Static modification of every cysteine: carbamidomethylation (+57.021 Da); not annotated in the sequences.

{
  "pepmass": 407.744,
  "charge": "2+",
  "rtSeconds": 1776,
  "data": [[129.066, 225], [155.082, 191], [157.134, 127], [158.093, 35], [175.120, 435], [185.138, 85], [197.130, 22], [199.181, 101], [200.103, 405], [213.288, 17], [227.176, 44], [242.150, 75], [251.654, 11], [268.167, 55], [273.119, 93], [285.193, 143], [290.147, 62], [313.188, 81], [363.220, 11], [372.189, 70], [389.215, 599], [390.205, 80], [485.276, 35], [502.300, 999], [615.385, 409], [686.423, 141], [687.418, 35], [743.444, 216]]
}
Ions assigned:
* 175.120 = y1
* 290.147 = y2
* 389.215 = y3
* 502.300 = y4
* 251.654 = y4^2
* 615.385 = y5
* 686.423 = y6
* 743.444 = y7
* 129.066 = b2
* 200.103 = b3
* 313.188 = b4
* 158.093 = y1-NH3
* 273.119 = y2-NH3
* 372.189 = y3-NH3
* 485.276 = y4-NH3
* 363.220 = y7-H2O^2
* 285.193 = a4
* 199.181 = LI-CO internal
* 227.176 = LI internal
* 242.150 = GAL internal
Best hit: AGALIVDR
ID confidence: confident
PTMs: none
Chemical formula: C35H63N11O11
Calculated monoisotopic mass: 813.4709 Da
Matched intensity: 87%
Protein match: Inorganic pyrophosphatase (ppa, Q57AR2)
Position in protein: 37-44
Protein's organism: Brucella abortus

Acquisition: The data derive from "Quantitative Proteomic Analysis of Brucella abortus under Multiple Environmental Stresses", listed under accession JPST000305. The biological source of the sample is Brucella abortus. Experimental condition: strain: 104-M; material: cells. The digestion used trypsin. Note that the instrument was Q Exactive.